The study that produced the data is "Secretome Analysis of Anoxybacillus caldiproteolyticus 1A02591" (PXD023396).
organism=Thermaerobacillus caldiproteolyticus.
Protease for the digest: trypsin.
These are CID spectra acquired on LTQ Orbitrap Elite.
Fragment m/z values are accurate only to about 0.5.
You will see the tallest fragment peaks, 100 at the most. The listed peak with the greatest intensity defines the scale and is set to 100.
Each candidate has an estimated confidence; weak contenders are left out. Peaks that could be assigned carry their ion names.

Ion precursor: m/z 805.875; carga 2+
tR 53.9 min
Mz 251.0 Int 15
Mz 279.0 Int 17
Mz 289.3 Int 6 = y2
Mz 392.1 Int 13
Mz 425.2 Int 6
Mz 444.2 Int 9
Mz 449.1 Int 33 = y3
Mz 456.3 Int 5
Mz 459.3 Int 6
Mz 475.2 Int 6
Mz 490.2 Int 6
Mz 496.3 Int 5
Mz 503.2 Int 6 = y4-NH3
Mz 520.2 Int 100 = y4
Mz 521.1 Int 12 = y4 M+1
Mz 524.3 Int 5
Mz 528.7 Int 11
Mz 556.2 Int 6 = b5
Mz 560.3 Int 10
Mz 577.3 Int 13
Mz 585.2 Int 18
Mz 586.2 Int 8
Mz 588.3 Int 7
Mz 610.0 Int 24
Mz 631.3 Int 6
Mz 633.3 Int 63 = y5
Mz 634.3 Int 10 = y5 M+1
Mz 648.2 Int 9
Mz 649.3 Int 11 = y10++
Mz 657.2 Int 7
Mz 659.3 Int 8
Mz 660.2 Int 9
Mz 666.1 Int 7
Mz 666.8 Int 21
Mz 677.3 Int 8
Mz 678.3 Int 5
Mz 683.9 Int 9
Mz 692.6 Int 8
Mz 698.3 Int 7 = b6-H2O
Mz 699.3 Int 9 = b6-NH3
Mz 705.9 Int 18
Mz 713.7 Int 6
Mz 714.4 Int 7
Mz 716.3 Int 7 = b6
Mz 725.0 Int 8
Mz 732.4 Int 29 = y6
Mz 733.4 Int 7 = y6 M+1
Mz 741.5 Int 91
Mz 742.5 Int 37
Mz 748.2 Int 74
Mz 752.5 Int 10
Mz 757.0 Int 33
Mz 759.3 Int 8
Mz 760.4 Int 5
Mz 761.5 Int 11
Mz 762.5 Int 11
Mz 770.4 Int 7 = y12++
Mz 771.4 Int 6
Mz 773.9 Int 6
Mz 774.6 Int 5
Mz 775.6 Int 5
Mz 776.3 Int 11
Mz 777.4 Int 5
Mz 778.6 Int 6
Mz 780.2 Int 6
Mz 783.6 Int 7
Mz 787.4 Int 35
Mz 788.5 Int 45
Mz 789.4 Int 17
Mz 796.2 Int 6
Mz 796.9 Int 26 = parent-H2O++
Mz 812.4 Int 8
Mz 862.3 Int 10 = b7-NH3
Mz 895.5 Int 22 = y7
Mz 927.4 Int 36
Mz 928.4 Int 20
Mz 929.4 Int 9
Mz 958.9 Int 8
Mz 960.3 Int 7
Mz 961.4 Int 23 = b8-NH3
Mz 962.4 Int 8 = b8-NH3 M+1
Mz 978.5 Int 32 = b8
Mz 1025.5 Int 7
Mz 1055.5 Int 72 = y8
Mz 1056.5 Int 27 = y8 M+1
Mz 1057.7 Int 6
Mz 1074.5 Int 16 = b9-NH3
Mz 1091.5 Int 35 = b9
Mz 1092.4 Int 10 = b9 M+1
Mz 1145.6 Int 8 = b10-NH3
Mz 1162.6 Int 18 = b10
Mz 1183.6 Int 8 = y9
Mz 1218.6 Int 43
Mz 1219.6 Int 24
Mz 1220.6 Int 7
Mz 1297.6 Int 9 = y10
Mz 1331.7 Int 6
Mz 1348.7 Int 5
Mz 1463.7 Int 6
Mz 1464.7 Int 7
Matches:
1. AIENQC(cam)YVIAC(cam)NR - 0.99
Modified residues: carbamidomethylation on C6 and carbamidomethylation on C11; Formula: C66H107N21O22S2; Monoisotopic mass: 1609.7341 Da; From protein: Putative amidohydrolase (HNR31_001031, A0A7V9Z592); Protein's organism: Thermaerobacillus caldiproteolyticus